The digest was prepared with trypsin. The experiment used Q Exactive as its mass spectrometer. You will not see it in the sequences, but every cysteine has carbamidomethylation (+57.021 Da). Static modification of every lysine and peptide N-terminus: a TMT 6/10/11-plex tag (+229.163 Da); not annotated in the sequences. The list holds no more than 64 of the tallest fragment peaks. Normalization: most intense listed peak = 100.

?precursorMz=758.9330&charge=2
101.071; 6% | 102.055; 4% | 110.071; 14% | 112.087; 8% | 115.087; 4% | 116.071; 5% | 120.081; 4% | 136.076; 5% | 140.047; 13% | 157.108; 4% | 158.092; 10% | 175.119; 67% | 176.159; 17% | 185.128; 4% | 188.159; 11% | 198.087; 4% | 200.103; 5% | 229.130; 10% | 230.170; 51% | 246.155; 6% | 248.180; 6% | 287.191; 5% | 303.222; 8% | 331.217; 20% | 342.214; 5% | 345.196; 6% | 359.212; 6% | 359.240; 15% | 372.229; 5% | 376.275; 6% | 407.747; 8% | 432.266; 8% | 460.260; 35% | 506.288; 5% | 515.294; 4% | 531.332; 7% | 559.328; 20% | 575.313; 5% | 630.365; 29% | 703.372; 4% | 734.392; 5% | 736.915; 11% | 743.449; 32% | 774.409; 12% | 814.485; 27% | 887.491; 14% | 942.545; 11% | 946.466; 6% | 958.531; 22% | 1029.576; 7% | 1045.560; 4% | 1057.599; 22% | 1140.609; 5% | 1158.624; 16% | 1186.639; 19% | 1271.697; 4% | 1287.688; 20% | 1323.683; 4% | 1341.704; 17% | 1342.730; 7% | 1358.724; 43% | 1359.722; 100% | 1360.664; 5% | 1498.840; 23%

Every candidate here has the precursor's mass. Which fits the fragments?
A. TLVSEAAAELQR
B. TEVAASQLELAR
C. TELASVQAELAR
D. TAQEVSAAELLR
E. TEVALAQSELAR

Answer: E
Looking at matched b and y ions, we get 4 for A, 15 for B, 13 for C, 4 for D and 21 for E.

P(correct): 99%
Ions assigned:
175.12	y1+ +R
246.16	y2+ +A
359.24	y3+ +L
575.31	y5+ +SE
703.37	y6+ +Q
774.41	y7+ +A
887.49	y8+ +L
958.53	y9+ +A
1057.60	y10+ +V
1186.64	y11+ +E
331.22	b1+ +T
460.26	b2+ +E
559.33	b3+ +V
630.37	b4+ +A
743.45	b5+ +L
814.49	b6+ +A
942.55	b7+ +Q
1029.58	b8+ +S
1158.62	b9+ +E
1271.70	b10+ +L
1342.73	b11+ +A
157.11	y1-H2O+
158.09	y1-NH3+
229.13	y2-NH3+
342.21	y3-NH3+
1140.61	b9-H2O+
303.22	a1+
432.27	a2+
531.33	a3+
185.13	internal AL
200.10	internal AQ
101.07	immonium Q
102.06	immonium E
112.09	immonium R-NH3
230.17	whole tag